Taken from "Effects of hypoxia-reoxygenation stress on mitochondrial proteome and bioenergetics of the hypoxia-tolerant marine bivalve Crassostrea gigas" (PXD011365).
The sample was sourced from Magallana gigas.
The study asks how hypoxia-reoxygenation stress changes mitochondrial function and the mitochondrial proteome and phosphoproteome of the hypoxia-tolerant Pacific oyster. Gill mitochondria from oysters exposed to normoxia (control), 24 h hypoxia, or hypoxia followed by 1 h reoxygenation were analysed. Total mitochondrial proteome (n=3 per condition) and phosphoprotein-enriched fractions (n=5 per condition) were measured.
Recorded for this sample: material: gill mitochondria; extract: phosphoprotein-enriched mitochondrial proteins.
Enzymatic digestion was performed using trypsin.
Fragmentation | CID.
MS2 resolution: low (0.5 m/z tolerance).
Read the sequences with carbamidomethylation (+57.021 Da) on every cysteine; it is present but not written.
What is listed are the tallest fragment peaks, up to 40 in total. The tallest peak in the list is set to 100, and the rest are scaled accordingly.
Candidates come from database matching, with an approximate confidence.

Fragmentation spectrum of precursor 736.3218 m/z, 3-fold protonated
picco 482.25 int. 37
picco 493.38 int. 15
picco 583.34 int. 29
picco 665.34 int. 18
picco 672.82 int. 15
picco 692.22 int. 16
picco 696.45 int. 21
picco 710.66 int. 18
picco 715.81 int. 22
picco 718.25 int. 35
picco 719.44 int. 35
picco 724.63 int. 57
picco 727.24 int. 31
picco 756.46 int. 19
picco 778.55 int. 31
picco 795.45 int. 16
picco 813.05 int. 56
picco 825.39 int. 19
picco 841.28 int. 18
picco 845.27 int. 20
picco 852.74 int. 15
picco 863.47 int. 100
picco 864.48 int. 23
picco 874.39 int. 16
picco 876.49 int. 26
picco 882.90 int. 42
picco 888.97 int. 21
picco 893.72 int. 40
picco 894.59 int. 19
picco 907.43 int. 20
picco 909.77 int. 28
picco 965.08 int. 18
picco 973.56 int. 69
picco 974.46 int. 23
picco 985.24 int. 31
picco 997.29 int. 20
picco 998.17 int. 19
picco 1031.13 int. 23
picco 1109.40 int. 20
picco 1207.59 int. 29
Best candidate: QMFEELESDLCEITGYDK
ID confidence: 0.99
Mods: only the fixed ones | Chemical formula: C94H143N21O36S2 | Theoretical neutral mass: 2205.9446 Da | Precursor mass error: -0.5 ppm | Backbone bonds with an ion: 9 of 17 | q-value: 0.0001 | Protein's organism: Magallana gigas | Order not shown by the fragments: Q1-E5, L6-E7, S8-D9, G15-Y16, D17-K18
Fragment assignments:
  482.25 y4
  493.38 y8²⁺
  583.34 y5
  665.34 b5
  696.45 y6
  756.46 b12²⁺
  813.05 b13²⁺
  825.39 y7
  863.47 b14²⁺
  882.90 b15-H2O²⁺
  907.43 b7
  973.56 b16²⁺
  1031.13 b17²⁺ or y17-H2O²⁺
  1109.40 b9